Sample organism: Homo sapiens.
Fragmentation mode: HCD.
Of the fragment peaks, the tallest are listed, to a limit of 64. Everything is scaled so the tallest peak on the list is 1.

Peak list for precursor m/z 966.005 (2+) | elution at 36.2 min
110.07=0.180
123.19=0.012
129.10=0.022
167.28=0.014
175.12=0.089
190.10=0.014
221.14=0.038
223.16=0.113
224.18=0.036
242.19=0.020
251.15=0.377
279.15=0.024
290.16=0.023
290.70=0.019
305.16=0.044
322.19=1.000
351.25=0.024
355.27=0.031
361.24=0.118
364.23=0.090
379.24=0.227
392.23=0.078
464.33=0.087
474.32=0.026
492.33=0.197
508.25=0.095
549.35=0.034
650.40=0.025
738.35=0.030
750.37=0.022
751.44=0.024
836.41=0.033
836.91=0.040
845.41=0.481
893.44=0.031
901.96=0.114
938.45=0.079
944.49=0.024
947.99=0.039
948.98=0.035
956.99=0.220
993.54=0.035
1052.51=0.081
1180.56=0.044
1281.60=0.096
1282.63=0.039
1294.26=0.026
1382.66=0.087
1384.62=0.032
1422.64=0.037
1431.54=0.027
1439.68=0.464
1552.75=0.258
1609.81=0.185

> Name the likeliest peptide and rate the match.
KLHLGTTQNSLTEADFR, probability 99%

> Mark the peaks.
y2 = 322.19; y15++ = 845.41; y13 = 1439.68; internal LH = 251.15; y14 = 1552.75; b3 = 379.24; prec-H2O++ = 956.99; b4 = 492.33; b15 = 1609.81; H immonium = 110.07; b3-H2O = 361.24; y16++ = 901.96; internal LH-CO = 223.16; y11 = 1281.60; y4 = 508.25; internal LHL = 364.23; y1 = 175.12; a4 = 464.33; y12 = 1382.66; y9 = 1052.51; y8 = 938.45; y2-NH3 = 305.16; y10 = 1180.56; y15-NH3++ = 836.91; y13-NH3 = 1422.64; b2-H2O = 224.18; b9 = 993.54; b5 = 549.35; y15-H2O++ = 836.41; y16-NH3++ = 893.44; y6 = 738.35; b4-H2O = 474.32; b6 = 650.40; a3 = 351.25; b7 = 751.44; b2 = 242.19